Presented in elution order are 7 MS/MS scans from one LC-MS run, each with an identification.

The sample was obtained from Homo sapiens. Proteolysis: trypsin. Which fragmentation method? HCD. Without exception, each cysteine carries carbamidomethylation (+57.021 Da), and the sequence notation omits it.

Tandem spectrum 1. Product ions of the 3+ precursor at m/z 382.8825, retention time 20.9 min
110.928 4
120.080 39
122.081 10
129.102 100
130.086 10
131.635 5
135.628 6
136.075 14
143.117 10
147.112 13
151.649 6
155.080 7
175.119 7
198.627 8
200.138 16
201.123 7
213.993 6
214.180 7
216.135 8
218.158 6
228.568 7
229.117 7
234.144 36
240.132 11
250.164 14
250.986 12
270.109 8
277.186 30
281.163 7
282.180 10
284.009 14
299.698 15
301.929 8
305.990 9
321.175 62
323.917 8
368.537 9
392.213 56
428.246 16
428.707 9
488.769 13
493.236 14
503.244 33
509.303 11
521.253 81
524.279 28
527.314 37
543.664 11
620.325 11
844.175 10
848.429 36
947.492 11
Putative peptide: VAKEVVEASSK - 99%
Modifications: none | Formula: C49H87N13O18 | Calculated monoisotopic mass: 1145.6292 Da | Precursor error: -3.1 ppm | Explained intensity: 65%
Interpreted peaks: {"129.102": "y1-H2O", "130.086": "y1-NH3", "143.117": "a2", "147.112": "y1", "200.138": "internal AK", "201.123": "internal EV-CO", "216.135": "y2-H2O", "229.117": "internal EV", "234.144": "y2", "282.180": "b3-NH3", "321.175": "y3", "392.213": "y4", "428.246": "b4", "488.769": "y9^2", "503.244": "y5-H2O", "509.303": "b5-H2O", "521.253": "y5", "524.279": "y10^2", "527.314": "b5", "620.325": "y6", "848.429": "y8"}

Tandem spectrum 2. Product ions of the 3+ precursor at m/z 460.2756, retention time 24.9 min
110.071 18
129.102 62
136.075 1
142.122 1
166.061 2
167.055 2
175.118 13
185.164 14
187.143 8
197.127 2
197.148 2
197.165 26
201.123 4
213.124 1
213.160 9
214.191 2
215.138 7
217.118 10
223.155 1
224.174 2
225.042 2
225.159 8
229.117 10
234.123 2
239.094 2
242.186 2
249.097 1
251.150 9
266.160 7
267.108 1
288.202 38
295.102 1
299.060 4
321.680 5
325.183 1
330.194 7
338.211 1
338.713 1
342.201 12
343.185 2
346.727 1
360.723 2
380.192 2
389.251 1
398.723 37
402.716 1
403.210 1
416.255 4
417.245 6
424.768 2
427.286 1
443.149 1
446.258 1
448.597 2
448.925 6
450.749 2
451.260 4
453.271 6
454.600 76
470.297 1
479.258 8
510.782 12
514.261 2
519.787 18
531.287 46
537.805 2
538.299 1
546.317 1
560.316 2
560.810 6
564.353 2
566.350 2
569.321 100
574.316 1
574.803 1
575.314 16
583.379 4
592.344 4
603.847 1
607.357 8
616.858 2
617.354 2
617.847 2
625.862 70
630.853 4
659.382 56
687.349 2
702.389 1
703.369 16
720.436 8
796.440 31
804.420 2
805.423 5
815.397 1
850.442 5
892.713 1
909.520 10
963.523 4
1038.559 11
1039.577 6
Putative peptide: KIVEIHKNELR - 99%
Modifications: none | Formula: C61H107N19O17 | Calculated monoisotopic mass: 1377.8092 Da | Precursor error: -3.1 ppm | Explained intensity: 73%
Interpreted peaks: {"110.071": "imm. H", "175.118": "y1", "185.164": "internal IV-CO", "201.123": "internal VE-CO", "213.160": "internal IV", "214.191": "a2", "223.155": "internal IH-CO", "224.174": "b2-H2O", "225.159": "b2-NH3", "229.117": "internal VE", "242.186": "b2", "251.150": "internal IH", "266.160": "internal HK", "288.202": "y2", "321.680": "y5-NH3^2", "330.194": "y5^2", "342.201": "internal IVE", "360.723": "b6^2", "380.192": "internal EIH", "398.723": "y6^2", "416.255": "b7-NH3^2", "417.245": "y3", "424.768": "b7^2", "446.258": "y7-H2O^2", "453.271": "b4-NH3", "454.600": "prec-NH3^3", "470.297": "b4", "479.258": "internal VEIH", "510.782": "y8-H2O^2", "514.261": "y4-NH3", "519.787": "y8^2", "531.287": "y4", "546.317": "b9^2", "560.316": "y9-H2O^2", "560.810": "y9-NH3^2", "566.350": "b5-NH3", "569.321": "y9^2", "583.379": "b5", "616.858": "y10-H2O^2", "617.354": "y10-NH3^2", "625.862": "y10^2", "659.382": "y5", "720.436": "b6", "796.440": "y6", "909.520": "y7", "1038.559": "y8"}
Looks chimeric with: LTQGETLR, 2+, precursor 459.26. Ions: b2 215.138, y3 389.251, y5 575.314, y6 703.369, y7 804.420

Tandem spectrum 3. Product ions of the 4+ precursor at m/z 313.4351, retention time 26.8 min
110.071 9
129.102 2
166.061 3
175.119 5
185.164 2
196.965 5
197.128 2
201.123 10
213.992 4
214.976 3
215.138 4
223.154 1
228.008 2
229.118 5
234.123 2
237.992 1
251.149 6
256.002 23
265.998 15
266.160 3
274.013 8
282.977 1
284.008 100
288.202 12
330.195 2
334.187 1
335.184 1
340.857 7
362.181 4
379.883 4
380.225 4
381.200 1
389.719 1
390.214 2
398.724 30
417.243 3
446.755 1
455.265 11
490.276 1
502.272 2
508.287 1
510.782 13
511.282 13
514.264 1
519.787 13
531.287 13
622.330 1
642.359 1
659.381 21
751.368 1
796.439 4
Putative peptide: IVEIHKNELR - 99%
Modifications: none | Formula: C55H95N17O16 | Calculated monoisotopic mass: 1249.7143 Da | Precursor error: -2.4 ppm | Explained intensity: 49%
Interpreted peaks: {"110.071": "imm. H", "175.119": "y1", "185.164": "a2", "201.123": "internal VE-CO", "223.154": "internal IH-CO", "229.118": "internal VE", "251.149": "internal IH", "266.160": "internal HK", "288.202": "y2", "330.195": "y5^2", "379.883": "y9^3", "389.719": "y6-H2O^2", "390.214": "y6-NH3^2", "398.724": "y6^2", "417.243": "y3", "446.755": "y7-NH3^2", "455.265": "y7^2", "508.287": "internal EIHK", "510.782": "y8-H2O^2", "511.282": "y8-H2O^2 iso1", "514.264": "y4-NH3", "519.787": "y8^2", "531.287": "y4", "642.359": "y5-NH3", "659.381": "y5", "796.439": "y6"}

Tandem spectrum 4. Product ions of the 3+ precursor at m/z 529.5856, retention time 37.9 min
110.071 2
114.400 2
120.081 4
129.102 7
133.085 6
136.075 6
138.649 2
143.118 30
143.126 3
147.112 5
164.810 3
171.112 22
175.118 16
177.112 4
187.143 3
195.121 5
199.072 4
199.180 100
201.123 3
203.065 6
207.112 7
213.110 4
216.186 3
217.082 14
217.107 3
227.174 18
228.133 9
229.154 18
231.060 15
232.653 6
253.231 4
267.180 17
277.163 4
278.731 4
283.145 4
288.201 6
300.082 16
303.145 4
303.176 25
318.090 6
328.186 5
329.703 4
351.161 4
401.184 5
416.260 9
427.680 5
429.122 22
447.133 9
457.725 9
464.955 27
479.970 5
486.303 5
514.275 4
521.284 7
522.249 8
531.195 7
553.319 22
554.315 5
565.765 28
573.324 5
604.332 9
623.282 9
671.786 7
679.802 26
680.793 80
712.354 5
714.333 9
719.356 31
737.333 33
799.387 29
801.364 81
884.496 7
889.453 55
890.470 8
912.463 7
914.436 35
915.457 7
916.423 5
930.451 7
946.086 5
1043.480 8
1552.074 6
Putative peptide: LLDDSEISCHIQ[Deamidated]R - 99%
Modifications: deamidation on Q12 | Formula: C65H107N19O25S | Calculated monoisotopic mass: 1585.7406 Da | Precursor error: -3.6 ppm | Explained intensity: 48%
Interpreted peaks: {"110.071": "imm. H", "175.118": "y1", "199.072": "internal SE-H2O", "199.180": "a2", "201.123": "internal IS", "203.065": "internal DS", "217.082": "internal SE", "227.174": "b2", "231.060": "internal DD", "300.082": "internal DDS-H2O", "318.090": "internal DDS", "401.184": "y6^2", "447.133": "internal DDSE", "457.725": "y7^2", "522.249": "y8^2", "565.765": "y9^2", "623.282": "y10^2", "671.786": "y11-H2O^2", "680.793": "y11^2", "714.333": "y5", "737.333": "y12^2", "801.364": "y6", "914.436": "y7", "1043.480": "y8"}

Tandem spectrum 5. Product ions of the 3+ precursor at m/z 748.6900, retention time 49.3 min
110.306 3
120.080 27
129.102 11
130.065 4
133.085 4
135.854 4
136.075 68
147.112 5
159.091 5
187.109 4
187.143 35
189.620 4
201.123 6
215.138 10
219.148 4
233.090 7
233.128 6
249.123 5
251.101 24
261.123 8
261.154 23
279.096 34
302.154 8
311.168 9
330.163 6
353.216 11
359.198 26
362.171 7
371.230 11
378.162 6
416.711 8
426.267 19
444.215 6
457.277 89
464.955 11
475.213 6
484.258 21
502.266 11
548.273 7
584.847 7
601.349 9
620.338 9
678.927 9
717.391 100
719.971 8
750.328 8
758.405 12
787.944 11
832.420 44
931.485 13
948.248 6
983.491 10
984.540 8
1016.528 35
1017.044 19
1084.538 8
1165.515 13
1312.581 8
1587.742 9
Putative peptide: YDITNDKWEFVDPYPVNK isolated at M+1 - 90%
Modifications: none | Formula: C105H147N23O32 | Calculated monoisotopic mass: 2242.0582 Da | Explained intensity: 65%
Interpreted peaks: {"120.080": "imm. F", "129.102": "y1-H2O", "136.075": "imm. Y", "147.112": "y1", "159.091": "imm. W", "187.143": "internal IT-CO", "215.138": "internal IT", "233.128": "internal PY-CO", "251.101": "a2", "261.123": "internal PY", "261.154": "y2", "279.096": "b2", "311.168": "internal PVN", "330.163": "internal DIT", "359.198": "y6^2", "362.171": "internal FVD", "416.711": "y7^2", "457.277": "y4", "475.213": "b4-H2O", "620.338": "y5", "717.391": "y6", "832.420": "y7", "931.485": "y8", "1165.515": "b9", "1312.581": "b10"}

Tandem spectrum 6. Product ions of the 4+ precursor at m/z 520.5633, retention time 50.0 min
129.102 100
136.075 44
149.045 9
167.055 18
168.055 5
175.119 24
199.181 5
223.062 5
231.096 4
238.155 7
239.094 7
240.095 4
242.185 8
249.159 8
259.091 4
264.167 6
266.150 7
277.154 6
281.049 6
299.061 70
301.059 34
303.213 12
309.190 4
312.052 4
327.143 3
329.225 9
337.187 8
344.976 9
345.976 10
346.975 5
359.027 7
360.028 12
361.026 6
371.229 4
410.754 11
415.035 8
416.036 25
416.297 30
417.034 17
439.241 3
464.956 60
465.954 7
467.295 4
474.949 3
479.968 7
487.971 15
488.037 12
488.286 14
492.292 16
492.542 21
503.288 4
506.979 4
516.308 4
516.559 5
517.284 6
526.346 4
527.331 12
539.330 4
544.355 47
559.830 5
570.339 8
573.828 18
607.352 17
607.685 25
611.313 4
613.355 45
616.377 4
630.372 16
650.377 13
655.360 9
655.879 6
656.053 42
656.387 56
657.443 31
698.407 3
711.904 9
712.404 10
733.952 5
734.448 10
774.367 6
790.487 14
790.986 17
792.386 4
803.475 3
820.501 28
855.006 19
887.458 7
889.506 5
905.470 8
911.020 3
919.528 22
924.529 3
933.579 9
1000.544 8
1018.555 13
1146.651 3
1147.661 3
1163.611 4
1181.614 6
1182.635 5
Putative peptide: IKEELTRYLLYLQIKR - 99%
Modifications: none | Formula: C97H163N25O25 | Calculated monoisotopic mass: 2078.2252 Da | Precursor error: -0.5 ppm | Explained intensity: 47%
Interpreted peaks: {"136.075": "imm. Y", "175.119": "y1", "242.185": "b2", "264.167": "y4-NH3^2", "303.213": "y2", "329.225": "y5^2", "371.229": "b3", "410.754": "y6^2", "416.297": "y3", "467.295": "y7^2", "492.292": "y15^4", "492.542": "y15^4 iso1", "516.308": "prec-NH3^4", "516.559": "prec-NH3^4 iso1", "517.284": "b8^2", "526.346": "y4-H2O", "527.331": "y12^3", "544.355": "y4", "570.339": "y13^3", "573.828": "b9^2", "613.355": "b5", "630.372": "b10^2", "656.053": "y15^3", "656.387": "y15^3 iso1", "657.443": "y5", "711.904": "b11^2", "712.404": "b11^2 iso1", "733.952": "y11^2", "790.487": "y12^2", "790.986": "y12^2 iso1", "803.475": "y6-NH3", "820.501": "y6", "855.006": "y13^2", "911.020": "y14-NH3^2", "919.528": "y14^2", "933.579": "y7", "1146.651": "b9", "1147.661": "b9 iso1"}

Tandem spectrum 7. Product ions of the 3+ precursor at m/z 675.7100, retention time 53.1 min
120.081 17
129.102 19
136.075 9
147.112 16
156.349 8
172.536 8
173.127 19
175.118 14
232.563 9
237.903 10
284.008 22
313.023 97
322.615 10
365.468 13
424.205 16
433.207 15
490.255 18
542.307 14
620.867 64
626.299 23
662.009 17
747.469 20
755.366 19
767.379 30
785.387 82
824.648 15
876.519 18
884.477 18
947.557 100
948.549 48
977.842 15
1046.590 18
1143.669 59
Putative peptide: NELRGQSPPVAEFNLLLK - 90%
Modifications: none | Formula: C91H149N25O27 | Calculated monoisotopic mass: 2024.1055 Da | Precursor error: +1.3 ppm | Explained intensity: 52%
Interpreted peaks: {"120.081": "imm. F", "129.102": "y1-H2O", "147.112": "y1", "433.207": "b8-NH3^2", "490.255": "b9^2", "620.867": "y11^2", "747.469": "y6", "767.379": "b7-H2O", "785.387": "b7", "876.519": "y7", "947.557": "y8", "1143.669": "y10"}